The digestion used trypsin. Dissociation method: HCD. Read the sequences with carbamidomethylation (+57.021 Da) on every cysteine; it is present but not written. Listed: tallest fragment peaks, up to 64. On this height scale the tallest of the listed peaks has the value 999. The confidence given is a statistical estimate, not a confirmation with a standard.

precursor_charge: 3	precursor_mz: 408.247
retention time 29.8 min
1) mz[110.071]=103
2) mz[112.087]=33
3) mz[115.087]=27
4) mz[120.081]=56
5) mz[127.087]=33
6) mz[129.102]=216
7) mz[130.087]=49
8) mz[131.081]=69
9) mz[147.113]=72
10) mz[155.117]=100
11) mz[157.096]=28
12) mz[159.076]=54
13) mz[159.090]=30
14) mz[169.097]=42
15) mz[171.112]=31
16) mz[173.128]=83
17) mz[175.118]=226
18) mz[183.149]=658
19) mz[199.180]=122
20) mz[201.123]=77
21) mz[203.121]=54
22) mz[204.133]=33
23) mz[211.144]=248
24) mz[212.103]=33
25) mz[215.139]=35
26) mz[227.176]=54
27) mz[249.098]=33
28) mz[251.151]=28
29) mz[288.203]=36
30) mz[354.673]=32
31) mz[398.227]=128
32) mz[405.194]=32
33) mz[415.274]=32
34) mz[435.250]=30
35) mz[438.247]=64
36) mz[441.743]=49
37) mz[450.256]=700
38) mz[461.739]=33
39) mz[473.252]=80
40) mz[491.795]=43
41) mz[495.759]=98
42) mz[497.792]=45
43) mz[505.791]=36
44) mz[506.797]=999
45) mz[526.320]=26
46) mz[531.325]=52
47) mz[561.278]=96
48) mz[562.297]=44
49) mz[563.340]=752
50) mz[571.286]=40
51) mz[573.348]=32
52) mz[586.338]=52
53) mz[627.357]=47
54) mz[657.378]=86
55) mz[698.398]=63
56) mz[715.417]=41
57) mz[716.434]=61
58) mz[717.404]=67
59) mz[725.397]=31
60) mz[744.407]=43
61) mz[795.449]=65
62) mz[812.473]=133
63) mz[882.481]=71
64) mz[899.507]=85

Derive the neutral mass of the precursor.
Neutral mass = 3 × (m/z − 1.00728) = 1221.719 Da.

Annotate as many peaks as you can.
y_1 175.118, y_2 288.203, y_4 573.348, y_6 715.417, y_7 812.473, y_8 899.507, y_8++ 450.256, y_9++ 506.797, y_10++ 563.340, b_2 211.144, y_5-NH3 627.357, y_6-NH3 698.398, y_7-NH3 795.449, y_7-NH3++ 398.227, y_8-NH3 882.481, y_8-NH3++ 441.743, y_9-H2O++ 497.792, a_2 183.149, internal PA 169.097, internal IS-CO 173.128, internal LI-CO 199.180, internal IS 201.123, internal LI 227.176, imm. R-NH3 112.087

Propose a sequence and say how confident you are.
1) PLISPAAERIR (99%)

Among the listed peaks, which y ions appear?
y1, y2, y4, y6, y7, y8, y9 and y10.

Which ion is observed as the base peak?
That peak, m/z 506.797, is y_9++: the last 9 residues (ISPAAERIR), charge 2+.

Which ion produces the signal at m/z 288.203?
m/z 288.203 is assigned as y_2, that is, the last 2 residues (IR), charge 1+.